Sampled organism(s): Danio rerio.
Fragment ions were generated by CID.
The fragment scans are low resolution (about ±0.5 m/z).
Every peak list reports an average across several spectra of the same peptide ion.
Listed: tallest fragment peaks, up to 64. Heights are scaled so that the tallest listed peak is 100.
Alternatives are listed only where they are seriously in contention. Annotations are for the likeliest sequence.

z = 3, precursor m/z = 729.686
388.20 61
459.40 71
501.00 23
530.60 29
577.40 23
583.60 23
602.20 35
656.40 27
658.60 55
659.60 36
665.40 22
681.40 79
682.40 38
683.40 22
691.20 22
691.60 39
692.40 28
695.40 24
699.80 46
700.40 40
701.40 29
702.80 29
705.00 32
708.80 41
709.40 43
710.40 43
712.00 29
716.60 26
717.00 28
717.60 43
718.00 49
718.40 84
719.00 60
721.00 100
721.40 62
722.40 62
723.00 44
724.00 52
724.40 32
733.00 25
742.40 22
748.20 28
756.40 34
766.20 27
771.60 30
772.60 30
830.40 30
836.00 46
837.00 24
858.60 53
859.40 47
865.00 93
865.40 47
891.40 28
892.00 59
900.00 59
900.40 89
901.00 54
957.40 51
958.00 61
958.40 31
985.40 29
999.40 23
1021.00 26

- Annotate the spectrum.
  y3 (388.20), y4 (459.40), b11-H2O 2+ (656.40), y6 (658.60), b11 2+ (665.40), b5 (681.40), b5 M+1 (682.40), b12 2+ (708.80), y13 2+ (710.40), precursor-H2O 3+ (724.00), y7 (771.60), y8 (858.60), b15 2+ (865.00), y16 2+ (900.00), b8-NH3 (999.40), b18 2+ (1021.00)

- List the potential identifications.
  IM(+15.99)QEYSTM(+15.99)QGQSLQAAIQK
Conf.: 0.99

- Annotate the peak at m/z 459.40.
  mz=459.40; ion=y4; description=the last 4 residues (AIQK), charge 1+

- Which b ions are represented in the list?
  b5, b11, b12, b15 and b18.

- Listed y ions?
  y3, y4, y6, y7, y8, y13 and y16.